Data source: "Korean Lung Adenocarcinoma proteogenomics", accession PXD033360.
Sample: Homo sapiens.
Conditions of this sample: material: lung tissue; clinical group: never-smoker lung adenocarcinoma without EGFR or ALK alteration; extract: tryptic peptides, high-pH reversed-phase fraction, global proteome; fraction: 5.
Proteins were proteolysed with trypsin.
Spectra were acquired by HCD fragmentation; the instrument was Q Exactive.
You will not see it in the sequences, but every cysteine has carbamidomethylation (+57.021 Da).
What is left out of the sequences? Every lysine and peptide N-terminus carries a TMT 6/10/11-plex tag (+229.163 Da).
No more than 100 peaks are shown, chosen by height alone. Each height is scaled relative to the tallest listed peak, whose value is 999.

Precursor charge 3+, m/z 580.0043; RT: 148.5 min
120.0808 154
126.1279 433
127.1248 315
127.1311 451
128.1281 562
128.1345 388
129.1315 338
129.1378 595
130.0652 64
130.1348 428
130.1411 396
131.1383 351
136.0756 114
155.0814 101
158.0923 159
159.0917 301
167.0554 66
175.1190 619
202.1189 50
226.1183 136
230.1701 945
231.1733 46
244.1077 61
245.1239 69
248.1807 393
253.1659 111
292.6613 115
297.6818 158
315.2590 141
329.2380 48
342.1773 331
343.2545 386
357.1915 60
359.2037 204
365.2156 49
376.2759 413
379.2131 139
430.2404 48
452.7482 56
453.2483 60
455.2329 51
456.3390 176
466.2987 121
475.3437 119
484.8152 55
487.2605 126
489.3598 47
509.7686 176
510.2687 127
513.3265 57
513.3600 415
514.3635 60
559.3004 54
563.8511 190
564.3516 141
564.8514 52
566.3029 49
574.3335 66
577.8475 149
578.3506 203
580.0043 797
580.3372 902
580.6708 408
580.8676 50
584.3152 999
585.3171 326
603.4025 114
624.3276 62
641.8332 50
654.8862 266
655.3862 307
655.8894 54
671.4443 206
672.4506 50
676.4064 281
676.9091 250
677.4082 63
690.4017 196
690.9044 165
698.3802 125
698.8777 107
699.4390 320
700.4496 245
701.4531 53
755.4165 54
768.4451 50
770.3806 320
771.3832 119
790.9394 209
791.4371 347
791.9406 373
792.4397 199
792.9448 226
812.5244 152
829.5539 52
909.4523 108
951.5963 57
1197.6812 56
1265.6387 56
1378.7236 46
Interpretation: LLGWLRGEPGAPSR
Match confidence: 99%
Other possibilities: none
Mods: only the fixed ones; Elemental formula: C76[13C]4H129N22[15N]O20; Monoisotopic mass: 1736.9889 Da; Precursor error: +1.3 ppm; Bonds covered: 12 of 13; Stretches of unproven order: P12-S13
Annotated peaks: tag reporter 126.1279, tag reporter 127.1248, tag reporter 127.1311, tag reporter 128.1281, tag reporter 128.1345, tag reporter 129.1315, tag reporter 129.1378, tag reporter 130.1348, tag reporter 130.1411, tag reporter 131.1383, int(PG) 155.0814, y1-NH3 158.0923, W immonium 159.0917, y1 175.1190, int(PGA) 226.1183, whole tag 230.1701, whole tag isotope 231.1733, int(GW) 244.1077, y2-NH3 245.1239, y6++ 292.6613, a1 315.2590, y3-NH3 342.1773, b1 343.2545, int(LGW) 357.1915, y3 359.2037, y4 430.2404, y9-NH3++ 455.2329, b2 456.3390, b6++ 484.8152, y5 487.2605, b7++ 513.3265, b3 513.3600, b3 isotope 514.3635, y6-H2O 566.3029, precursor-NH3+++ 574.3335, b8++ 577.8475, b8++ isotope 578.3506, precursor+++ 580.0043, precursor+++ isotope 580.3372, precursor+++ 2nd isotope 580.6708, y6 584.3152, y6 isotope 585.3171, y12++ 641.8332, b10++ 654.8862, b10++ isotope 655.3862, b10++ 2nd isotope 655.8894, a4 671.4443, a4 isotope 672.4506, b11++ 690.4017, b11++ isotope 690.9044, y13++ 698.3802, y13++ isotope 698.8777, b4 699.4390, y8 770.3806, y8 isotope 771.3832, b5 812.5244, y9-NH3 909.4523, b6-NH3 951.5963, y12-NH3 1265.6387, y13-NH3 1378.7236